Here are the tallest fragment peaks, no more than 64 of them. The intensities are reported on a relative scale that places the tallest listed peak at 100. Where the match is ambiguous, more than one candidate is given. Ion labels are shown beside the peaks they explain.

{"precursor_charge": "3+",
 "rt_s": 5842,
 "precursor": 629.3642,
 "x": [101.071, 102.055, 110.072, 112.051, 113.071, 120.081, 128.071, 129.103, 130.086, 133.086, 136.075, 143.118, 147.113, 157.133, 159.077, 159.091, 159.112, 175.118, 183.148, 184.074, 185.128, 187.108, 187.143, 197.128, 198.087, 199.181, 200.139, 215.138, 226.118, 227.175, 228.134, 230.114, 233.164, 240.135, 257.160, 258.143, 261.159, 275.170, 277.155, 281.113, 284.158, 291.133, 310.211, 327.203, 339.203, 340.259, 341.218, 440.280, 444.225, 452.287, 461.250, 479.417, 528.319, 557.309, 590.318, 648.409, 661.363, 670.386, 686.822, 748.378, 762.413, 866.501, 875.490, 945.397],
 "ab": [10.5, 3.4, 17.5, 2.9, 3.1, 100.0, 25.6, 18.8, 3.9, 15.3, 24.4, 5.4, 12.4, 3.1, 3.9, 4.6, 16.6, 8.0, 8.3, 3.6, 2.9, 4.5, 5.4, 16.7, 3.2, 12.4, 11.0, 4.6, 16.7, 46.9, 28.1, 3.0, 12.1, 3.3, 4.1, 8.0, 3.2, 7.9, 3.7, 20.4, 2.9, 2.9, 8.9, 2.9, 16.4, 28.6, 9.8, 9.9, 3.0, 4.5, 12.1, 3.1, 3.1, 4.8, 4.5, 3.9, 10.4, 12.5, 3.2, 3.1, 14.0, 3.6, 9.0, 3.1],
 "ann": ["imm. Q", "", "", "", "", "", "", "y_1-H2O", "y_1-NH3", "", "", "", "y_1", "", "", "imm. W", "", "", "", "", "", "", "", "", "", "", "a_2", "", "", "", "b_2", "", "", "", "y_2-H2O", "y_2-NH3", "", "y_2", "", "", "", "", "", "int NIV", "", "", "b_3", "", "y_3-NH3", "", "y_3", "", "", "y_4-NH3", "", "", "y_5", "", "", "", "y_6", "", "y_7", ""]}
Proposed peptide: INIVATTQGILTSLWQK - 99%
Chemical formula: C86H144N22O25 | Calculated mass: 1885.0673 Da | Explained intensity: 25% | Bonds covered: 8 of 16 | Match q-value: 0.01 | From protein: GH26007p (Ostm1, Q95SH7) | Residues: 90-106 | Organism: Drosophila melanogaster | Order not shown by the fragments: I1-N2, V4-I10, S13-L14

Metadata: Source organism: Drosophila melanogaster. The enzyme used for digestion was trypsin. For these measurements the instrument was Q Exactive and fragmentation was done by HCD.